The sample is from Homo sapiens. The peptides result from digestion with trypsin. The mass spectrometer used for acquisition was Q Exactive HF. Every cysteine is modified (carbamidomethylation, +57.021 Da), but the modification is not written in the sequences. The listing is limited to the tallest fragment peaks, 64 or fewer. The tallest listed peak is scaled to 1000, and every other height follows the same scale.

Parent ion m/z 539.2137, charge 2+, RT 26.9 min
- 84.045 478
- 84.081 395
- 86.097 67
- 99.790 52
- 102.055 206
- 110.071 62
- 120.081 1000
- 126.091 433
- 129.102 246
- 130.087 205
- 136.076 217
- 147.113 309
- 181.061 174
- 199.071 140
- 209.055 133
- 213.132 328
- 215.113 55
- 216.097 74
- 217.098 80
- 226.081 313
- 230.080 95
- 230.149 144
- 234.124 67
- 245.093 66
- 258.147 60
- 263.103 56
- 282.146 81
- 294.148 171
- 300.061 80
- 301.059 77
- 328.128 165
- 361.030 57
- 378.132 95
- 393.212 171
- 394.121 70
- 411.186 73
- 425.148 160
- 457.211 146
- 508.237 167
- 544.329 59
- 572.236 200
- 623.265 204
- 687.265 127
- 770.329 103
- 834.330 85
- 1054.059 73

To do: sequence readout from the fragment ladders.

Neutral precursor mass: 1076.413 Da, from m/z 539.2137 at charge 2+.

We read the y series from the C-terminus, starting from water plus a proton (19.018):
y1 147.113: +128.095 = K
y2 294.148: +147.035 = M(+15.99)
y3 457.211: +163.063 = Y
y4 572.236: +115.025 = D
y5 687.265: +115.029 = D
y6 834.330: +147.065 = F
Last y ion to MH+: 243.09 = maybe D + Q, or E + N, or G + W; order not shown

What the steps support is <gap 243.09>FDDYM(ox)K; they leave the rest open.

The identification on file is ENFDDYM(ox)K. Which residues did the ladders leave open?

243.09 Da is EN, whose residues add up to 243.086.
Whole peptide: calculated 1076.412 Da, measured 1076.413.

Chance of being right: 99%
Peak identities:
84.045: immonium E-H2O
84.081: immonium K-NH3
102.055: a1
120.081: immonium F
129.102: y1-H2O
130.087: y1-NH3
136.076: immonium Y
147.113: y1
216.097: a2
226.081: b2-H2O
230.149: y2-CH4SO
294.148: y2
378.132: internal FDD
393.212: y3-CH4SO
457.211: y3
508.237: y4-CH4SO
572.236: y4
623.265: y5-CH4SO
687.265: y5
834.330: y6